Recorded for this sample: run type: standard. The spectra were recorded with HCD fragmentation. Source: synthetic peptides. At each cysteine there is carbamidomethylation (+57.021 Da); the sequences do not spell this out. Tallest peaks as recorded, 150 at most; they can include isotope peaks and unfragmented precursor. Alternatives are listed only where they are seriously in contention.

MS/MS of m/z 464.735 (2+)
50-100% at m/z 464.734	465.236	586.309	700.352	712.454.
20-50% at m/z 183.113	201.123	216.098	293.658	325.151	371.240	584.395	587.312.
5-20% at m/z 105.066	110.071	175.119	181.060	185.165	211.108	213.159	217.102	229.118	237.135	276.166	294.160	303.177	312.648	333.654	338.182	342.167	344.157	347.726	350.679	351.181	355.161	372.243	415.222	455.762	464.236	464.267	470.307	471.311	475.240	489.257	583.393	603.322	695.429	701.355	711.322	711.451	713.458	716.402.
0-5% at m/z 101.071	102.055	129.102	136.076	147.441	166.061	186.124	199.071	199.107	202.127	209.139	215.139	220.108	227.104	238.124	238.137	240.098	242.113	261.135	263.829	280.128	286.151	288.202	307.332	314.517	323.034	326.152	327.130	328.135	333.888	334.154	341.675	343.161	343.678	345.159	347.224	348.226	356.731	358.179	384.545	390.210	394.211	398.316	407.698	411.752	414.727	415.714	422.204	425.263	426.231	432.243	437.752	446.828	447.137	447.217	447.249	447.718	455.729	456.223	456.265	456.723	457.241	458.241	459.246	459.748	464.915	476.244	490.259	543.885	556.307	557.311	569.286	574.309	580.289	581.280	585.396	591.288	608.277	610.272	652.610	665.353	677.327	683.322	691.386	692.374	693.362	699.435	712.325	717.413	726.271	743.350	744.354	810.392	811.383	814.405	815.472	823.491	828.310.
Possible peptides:
* EVNPWQR (98%)
Chemical formula: C41H61N13O12; Calculated mass: 927.4563 Da; Matched intensity: 47%; Measured neutral mass: 927.455 Da; Residues whose order the peaks leave open: E1-V2
Ion assignments:
y1: 175.119
y2: 303.177
y3: 489.257
y4: 586.309
y4++: 293.658
y5: 700.352
y5++: 350.679
b2: 229.118
b3: 343.161
y2-NH3: 286.151
y4-NH3: 569.286
y5-NH3: 683.322
y5-NH3++: 342.167
b2-H2O: 211.108
b3-H2O: 325.151
b4-H2O: 422.204
b5-H2O: 608.277
a1: 102.055
a2: 201.123
prec-H2O++: 455.729
prec-NH3++: 456.223
prec++: 464.734
imm(Q): 101.071
a2 13C: 202.127
y4++ 13C: 294.160
b3-H2O 13C: 326.152
y5++ 13C: 351.181
prec-NH3++ 13C: 456.723
prec++ 13C: 465.236
y3 13C: 490.259
y4 13C: 587.312
y5 13C: 701.355